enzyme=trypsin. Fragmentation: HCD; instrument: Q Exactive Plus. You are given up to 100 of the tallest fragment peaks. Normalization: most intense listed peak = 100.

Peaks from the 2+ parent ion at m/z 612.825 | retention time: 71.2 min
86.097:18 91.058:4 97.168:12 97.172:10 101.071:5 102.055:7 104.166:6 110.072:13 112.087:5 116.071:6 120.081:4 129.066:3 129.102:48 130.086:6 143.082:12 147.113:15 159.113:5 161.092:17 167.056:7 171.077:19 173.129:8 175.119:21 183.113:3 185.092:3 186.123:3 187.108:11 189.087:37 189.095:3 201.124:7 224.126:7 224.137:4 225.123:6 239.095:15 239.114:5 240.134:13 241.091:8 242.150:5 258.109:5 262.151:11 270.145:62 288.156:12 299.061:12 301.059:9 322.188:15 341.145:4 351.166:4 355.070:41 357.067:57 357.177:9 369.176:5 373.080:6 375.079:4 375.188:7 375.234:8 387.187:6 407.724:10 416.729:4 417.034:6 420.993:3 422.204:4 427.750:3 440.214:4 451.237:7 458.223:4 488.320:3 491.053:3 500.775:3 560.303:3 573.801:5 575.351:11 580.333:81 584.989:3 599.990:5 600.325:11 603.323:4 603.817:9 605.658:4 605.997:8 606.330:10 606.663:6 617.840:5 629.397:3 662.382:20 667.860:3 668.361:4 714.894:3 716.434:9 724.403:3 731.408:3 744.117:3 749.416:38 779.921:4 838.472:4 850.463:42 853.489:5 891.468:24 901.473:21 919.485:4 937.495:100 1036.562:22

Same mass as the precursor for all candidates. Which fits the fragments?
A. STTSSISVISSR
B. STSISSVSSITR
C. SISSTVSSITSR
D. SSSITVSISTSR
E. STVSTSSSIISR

E. Ion matches (b and y): 4 for A, 5 for B, 8 for C, 5 for D and 13 for E.

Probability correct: 0.99
Explained peaks:
- y9, 937.495
- b3-18, 270.145
- y8, 850.463
- y7, 749.416
- b2, 189.087
- y10, 1036.562
- y1, 175.119
- y6, 662.382
- b2-18, 171.077
- imm(L/I), 86.097
- a2, 161.092
- b3, 288.156
- internal VS, 187.108
- y2, 262.151
- y5, 575.351
- b4-18, 357.177
- parent-18(2+), 603.817
- internal TV-28, 173.129
- y3, 375.234
- b4, 375.188
- internal TV, 201.124
- imm(R-17), 112.087
- internal VS-28, 159.113
- y8-18(2+), 416.729
- y9-18, 919.485
- b5-18, 458.223
- internal TV-18, 183.113
- y7-18, 731.408
- y4, 488.320
- y11-18(2+), 560.303